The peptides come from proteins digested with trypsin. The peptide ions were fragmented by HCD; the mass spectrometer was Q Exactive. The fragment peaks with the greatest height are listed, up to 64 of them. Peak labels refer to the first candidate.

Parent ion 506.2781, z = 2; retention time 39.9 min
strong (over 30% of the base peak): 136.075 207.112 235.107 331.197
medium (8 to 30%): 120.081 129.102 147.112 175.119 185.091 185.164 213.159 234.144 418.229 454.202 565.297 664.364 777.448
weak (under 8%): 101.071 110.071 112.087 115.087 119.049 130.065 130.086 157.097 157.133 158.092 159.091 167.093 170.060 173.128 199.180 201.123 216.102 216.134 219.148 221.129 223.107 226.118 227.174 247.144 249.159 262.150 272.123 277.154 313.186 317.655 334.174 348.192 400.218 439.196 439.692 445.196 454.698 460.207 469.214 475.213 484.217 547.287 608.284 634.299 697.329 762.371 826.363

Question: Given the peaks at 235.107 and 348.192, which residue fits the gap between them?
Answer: Gap of 113.085 observed, consistent with residue mass 113.084 for leucine or isoleucine (L/I).

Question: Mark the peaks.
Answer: 136.075 (immonium Y), 207.112 (a2), 331.197 (y3), 235.107 (b2), 418.229 (y4), 565.297 (y5), 120.081 (immonium F), 185.164 (int LV-CO), 664.364 (y6), 234.144 (y2), 147.112 (y1), 777.448 (y7), 129.102 (y1-H2O), 213.159 (int LV), 185.091 (int SP), 313.186 (y3-H2O), 157.097 (int SP-CO), 130.086 (y1-NH3), 348.192 (b3), 249.159 (int YL-CO), 547.287 (y5-H2O), 216.134 (y2-H2O), 400.218 (y4-H2O), 277.154 (int YL), 219.148 (int VF-CO), 247.144 (int VF), 272.123 (int SPS), 334.174 (int VFS)

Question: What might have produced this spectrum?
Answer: AYLVFSPSK (almost certain)

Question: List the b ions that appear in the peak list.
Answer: b2 and b3.

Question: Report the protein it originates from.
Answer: Alpha-2-macroglobulin (A2M, P01023, Homo sapiens), residues 448 to 456.

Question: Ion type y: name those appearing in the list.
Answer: y1, y2, y3, y4, y5, y6 and y7.

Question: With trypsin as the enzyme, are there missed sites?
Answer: There are none.